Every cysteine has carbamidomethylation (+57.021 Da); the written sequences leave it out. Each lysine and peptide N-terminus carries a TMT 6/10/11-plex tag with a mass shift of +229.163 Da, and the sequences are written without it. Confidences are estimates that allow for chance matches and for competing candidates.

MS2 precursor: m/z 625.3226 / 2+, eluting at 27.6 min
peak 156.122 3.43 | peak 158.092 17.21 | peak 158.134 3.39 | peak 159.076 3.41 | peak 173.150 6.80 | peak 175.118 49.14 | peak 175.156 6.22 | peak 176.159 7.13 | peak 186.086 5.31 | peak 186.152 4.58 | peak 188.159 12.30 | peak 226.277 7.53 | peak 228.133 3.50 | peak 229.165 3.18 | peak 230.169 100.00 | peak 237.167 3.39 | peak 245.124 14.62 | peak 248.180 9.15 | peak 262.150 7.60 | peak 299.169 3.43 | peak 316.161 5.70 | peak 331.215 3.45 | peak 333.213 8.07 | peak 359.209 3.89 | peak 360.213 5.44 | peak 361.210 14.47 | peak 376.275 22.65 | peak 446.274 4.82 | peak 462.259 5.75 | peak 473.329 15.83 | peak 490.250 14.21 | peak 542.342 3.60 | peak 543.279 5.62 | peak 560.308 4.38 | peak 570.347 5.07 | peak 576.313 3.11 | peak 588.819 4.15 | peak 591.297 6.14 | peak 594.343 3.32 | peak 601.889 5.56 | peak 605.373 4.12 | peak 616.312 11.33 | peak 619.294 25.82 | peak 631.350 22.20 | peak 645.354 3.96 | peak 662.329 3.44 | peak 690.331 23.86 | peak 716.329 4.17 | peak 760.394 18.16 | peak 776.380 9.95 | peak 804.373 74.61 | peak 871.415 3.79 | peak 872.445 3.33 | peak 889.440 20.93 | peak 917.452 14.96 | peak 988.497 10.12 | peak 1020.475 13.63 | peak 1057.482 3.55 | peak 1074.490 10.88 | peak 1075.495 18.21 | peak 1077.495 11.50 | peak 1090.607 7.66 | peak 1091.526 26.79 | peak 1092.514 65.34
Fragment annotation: [(175.118, "y1"), (262.150, "y2"), (446.274, "y4"), (560.308, "y5"), (631.350, "y6"), (760.394, "y7"), (889.440, "y8"), (361.210, "b1"), (490.250, "b2"), (619.294, "b3"), (690.331, "b4"), (804.373, "b5"), (917.452, "b6"), (988.497, "b7"), (158.092, "y1-NH3"), (245.124, "y2-NH3"), (316.161, "y3-NH3"), (871.415, "y8-H2O"), (333.213, "a1"), (462.259, "a2"), (591.297, "a3"), (776.380, "a5"), (616.312, "precursor-H2O++"), (159.076, "internal AS"), (186.086, "internal AN"), (228.133, "internal NL"), (299.169, "internal ANL"), (230.169, "cleaved tag")]
Sequences that fit:
- MEEANLASR (prob. 0.99)
PTMs: only the fixed ones; Mass error: -2.3 ppm; Backbone bonds with an ion: 8 of 8; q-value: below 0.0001; Source protein: Splicing factor, arginine/serine-rich 19 (SCAF1, Q9H7N4); Position in protein: 1113-1121; Neutral mass: 1248.631 Da

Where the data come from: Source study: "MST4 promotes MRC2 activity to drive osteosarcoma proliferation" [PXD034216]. Organism(s): Homo sapiens. Sample details: strain: SaOS-2; material: osteosarcoma cells; tmt mix: MST4 overexpression and empty vector control, three replicates each. Digestion of the proteins employed trypsin. Measured on Orbitrap Fusion (HCD).